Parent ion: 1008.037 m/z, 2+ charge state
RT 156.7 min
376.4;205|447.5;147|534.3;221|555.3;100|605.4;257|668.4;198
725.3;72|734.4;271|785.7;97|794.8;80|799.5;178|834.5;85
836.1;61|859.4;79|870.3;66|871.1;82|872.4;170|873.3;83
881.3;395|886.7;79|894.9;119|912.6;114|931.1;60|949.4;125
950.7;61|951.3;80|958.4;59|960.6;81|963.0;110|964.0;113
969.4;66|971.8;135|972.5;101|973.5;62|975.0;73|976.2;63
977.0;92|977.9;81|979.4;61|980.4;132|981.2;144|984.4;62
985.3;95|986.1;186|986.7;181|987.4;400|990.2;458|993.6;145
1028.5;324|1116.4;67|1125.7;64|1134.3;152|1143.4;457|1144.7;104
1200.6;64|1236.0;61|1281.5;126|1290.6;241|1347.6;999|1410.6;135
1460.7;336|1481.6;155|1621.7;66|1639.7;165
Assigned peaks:
* 376.4 = y1 +K[+229.1629]
* 534.3 = y3 +SA
* 605.4 = y4 +A
* 734.4 = y5 +E
* 881.3 = y6 +F
* 1028.5 = y7 +F
* 1143.4 = y8 +D
* 1290.6 = y9 +F
* 1347.6 = y10 +G
* 1460.7 = y11 +L
* 794.8 = y12++ +Q
* 859.4 = y13++ +E
* 894.9 = y14++ +A
* 555.3 = b5
* 668.4 = b6 +L
* 725.3 = b7 +G
* 872.4 = b8 +F
* 987.4 = b9 +D
* 1134.3 = b10 +F
* 1281.5 = b11 +F
* 1410.6 = b12 +E
* 1481.6 = b13 +A
* 1639.7 = b15 +SA
* 969.4 = b9-H2O
* 1116.4 = b10-H2O
* 1621.7 = b15-H2O
* 873.3 = b8 isotope
Proposed sequence: LLAEQLGFDFFEASAK[+229.1629]
Confidence: 99%
Mods: a TMT 6/10/11-plex tag on K16 | Molecular formula: C92[13C]4H144N19[15N]O27 | Calculated mass: 2014.0614 Da | Cleavages seen: 13 of 15 | Source protein: Ras-related protein Rab-3B (Rab3b, Q9CZT8) | Position in protein: 152-167 | Taxon: Mus musculus

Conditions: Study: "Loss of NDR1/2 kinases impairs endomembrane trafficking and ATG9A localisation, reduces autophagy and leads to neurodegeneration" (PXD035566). The material is from Mus musculus. Conditions of this sample: strain: C57BL/6J background; material: hippocampus; time: postnatal day 20; extract: total proteome (phospho-enrichment flow-through), high-pH reversed-phase fraction; tmt mix: 5 control and 5 Ndr1/2 double knockout hippocampi; fraction: high-pH fraction 4. The peptides result from digestion with trypsin. Tandem mass spectra were obtained on Orbitrap Eclipse by means of CID fragmentation. Fragment masses are of low resolution, good to about 0.5 m/z.